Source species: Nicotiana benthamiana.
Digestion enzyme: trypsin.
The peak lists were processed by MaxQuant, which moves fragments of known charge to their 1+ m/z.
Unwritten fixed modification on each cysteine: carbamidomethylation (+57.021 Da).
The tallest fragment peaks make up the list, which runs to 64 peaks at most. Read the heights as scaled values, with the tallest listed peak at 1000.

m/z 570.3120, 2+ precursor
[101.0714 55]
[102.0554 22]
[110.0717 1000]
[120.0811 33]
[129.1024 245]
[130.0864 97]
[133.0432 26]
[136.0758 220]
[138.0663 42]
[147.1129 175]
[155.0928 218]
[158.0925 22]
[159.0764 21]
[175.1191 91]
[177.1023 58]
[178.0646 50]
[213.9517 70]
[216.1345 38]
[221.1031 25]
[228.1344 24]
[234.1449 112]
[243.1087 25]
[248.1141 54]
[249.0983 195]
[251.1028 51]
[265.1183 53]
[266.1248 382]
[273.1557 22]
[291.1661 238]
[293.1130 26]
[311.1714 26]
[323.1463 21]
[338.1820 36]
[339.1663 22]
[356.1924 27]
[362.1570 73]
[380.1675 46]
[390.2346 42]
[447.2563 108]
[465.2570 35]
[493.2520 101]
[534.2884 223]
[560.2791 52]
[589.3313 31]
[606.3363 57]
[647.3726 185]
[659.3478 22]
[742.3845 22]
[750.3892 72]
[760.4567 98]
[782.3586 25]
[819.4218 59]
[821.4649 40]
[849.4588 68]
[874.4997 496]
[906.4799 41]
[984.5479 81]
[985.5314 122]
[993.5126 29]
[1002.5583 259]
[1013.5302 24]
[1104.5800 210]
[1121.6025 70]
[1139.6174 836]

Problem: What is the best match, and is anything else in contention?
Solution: HQNILSGVGSK [0.99]

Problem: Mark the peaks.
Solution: 101.0714 [imm. Q]; 110.0717 [imm. H]; 129.1024 [y(1)-H2O+]; 130.0864 [y(1)-NH3+]; 147.1129 [y(1)+]; 216.1345 [y(2)-H2O+]; 228.1344 [internal-NI]; 234.1449 [y(2)+]; 243.1087 [internal-QN]; 248.1141 [b(2)-H2O+]; 249.0983 [b(2)-NH3+]; 266.1248 [b(2)+]; 273.1557 [y(3)-H2O+]; 291.1661 [y(3)+]; 338.1820 [b(6)-H2O++]; 356.1924 [internal-QNI]; 362.1570 [b(3)-H2O+]; 380.1675 [b(3)+]; 390.2346 [y(4)+]; 447.2563 [y(5)+]; 465.2570 [a(4)+]; 493.2520 [b(4)+]; 534.2884 [y(6)+]; 606.3363 [b(5)+]; 647.3726 [y(7)+]; 750.3892 [b(7)+]; 760.4567 [y(8)+]; 821.4649 [a(8)+]; 849.4588 [b(8)+]; 874.4997 [y(9)+]; 906.4799 [b(9)+]; 984.5479 [y(10)-H2O+]; 985.5314 [y(10)-NH3+]; 993.5126 [b(10)+]; 1002.5583 [y(10)+]; 1139.6174 [precursor+]